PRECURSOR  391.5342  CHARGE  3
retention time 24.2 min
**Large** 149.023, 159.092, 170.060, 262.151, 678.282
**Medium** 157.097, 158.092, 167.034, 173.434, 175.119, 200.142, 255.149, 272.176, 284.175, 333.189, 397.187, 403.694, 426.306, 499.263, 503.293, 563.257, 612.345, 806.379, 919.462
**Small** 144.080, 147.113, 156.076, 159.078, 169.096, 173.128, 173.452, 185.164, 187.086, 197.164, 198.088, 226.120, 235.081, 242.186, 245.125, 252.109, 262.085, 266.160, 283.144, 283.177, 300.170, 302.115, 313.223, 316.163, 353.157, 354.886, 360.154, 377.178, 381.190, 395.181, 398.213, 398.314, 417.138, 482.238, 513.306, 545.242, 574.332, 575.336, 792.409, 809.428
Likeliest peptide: WLGGM(+15.99)LTNHK
ID confidence: 0.90
Formula: C52H81N15O14S
Monoisotopic mass: 1171.5808 Da
Precursor mass error: -0.0 ppm
Share of listed intensity explained: 15%
Bond coverage: 6 of 9
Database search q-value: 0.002
Protein match: Small ribosomal subunit protein uS2 (rpsB, Q185S8)
Location: 96-105
Measured neutral mass: 1171.581 Da
Order not shown by the fragments: W1-L2, G3-M5
Interpreted peaks:
147.113: y1
159.092: immonium W
266.160: y2-H2O
272.176: a2
284.175: y2
300.170: b2
381.190: y3-NH3
398.213: y3
482.238: y4-NH3
499.263: y4
612.345: y5
809.428: y8-CH4SO
Apparently also in the isolation window: VGVIKDWDSR (3+), giving b2 157.097, y1 175.119, y2 262.151, y3 377.178, y4 563.257, y5 678.282, y6 806.379, y7 919.462

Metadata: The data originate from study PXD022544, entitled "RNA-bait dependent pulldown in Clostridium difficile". Sample species: Clostridioides difficile 630. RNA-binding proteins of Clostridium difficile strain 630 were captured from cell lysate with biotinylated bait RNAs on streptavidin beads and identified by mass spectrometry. Sample conditions: strain: 630; material: cell lysate; extract: RNA-bait pull-down eluate (streptavidin beads). Protease: trypsin. Mass spectrometer: Orbitrap Fusion. Fragmentation method: HCD.